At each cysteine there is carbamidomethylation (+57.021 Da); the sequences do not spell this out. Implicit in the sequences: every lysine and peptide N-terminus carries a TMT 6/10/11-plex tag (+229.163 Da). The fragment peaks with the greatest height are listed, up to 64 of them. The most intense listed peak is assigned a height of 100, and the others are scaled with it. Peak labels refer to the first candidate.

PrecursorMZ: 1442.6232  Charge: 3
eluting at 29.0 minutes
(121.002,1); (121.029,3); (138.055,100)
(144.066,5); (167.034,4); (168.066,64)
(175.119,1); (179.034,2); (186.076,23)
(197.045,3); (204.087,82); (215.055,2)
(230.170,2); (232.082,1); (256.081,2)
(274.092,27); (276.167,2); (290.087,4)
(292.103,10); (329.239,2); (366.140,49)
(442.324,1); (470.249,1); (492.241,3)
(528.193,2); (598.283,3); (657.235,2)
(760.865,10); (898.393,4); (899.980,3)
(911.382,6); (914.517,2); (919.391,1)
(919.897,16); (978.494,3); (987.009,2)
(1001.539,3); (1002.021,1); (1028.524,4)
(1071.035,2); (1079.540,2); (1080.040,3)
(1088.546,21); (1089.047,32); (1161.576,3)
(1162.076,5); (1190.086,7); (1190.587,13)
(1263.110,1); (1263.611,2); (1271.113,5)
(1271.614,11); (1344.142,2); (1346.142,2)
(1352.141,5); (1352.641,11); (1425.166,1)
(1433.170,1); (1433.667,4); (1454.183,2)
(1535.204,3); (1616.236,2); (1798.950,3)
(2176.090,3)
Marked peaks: 175.119: y1, 470.249: y4, 329.239: b1, 442.324: b2, 914.517: b6, 138.055: oxonium HexNAc fragment, 144.066: oxonium HexNAc fragment, 168.066: oxonium HexNAc-2H2O, 186.076: oxonium HexNAc-H2O, 204.087: oxonium HexNAc, 274.092: oxonium NeuAc-H2O, 292.103: oxonium NeuAc, 366.140: oxonium HexHexNAc, 528.193: oxonium Hex2HexNAc, 657.235: oxonium HexHexNAcNeuAc, 987.009: Y0^2, 1088.546: Y1^2, 1161.576: Y1+Fuc^2, 1190.086: Y2^2, 1263.110: Y2+Fuc^2, 1271.113: Y3^2, 1352.141: Y4^2, 1433.170: Y5^2, 2176.090: Y1, 230.170: intact tag, 1089.047: Y1^2 isotope, 1162.076: Y1+Fuc^2 isotope, 1190.587: Y2^2 isotope, 1263.611: Y2+Fuc^2 isotope, 1271.614: Y3^2 isotope, 1352.641: Y4^2 isotope, 1433.667: Y5^2 isotope
Top hit: VLTNQESPYQN[Glycan:HexNAc4Hex5Fuc1NeuAc2]HTGR with an M+2 precursor - highly likely, 90%
Mods: an N-glycan of composition HexNAc4Hex5Fuc1NeuAc2 on N11
Molecular formula: C171[13C]4H280N31[15N]O93
Calculated mass: 4322.8269 Da
Intensity explained: 83%
Cleavages seen: 5 of 14
Precursor neutral mass: 4324.848 Da (M+2 peak)
Order not fixed by the main ion series: T3-E6, S7-N11, H12-G14

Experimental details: Sampled organism(s): Mus musculus. Sample details: strain: NOD; fraction: HiRIEF fraction 02. The proteins were cleaved with trypsin. Tandem mass spectra were obtained on Q Exactive HF by means of HCD fragmentation.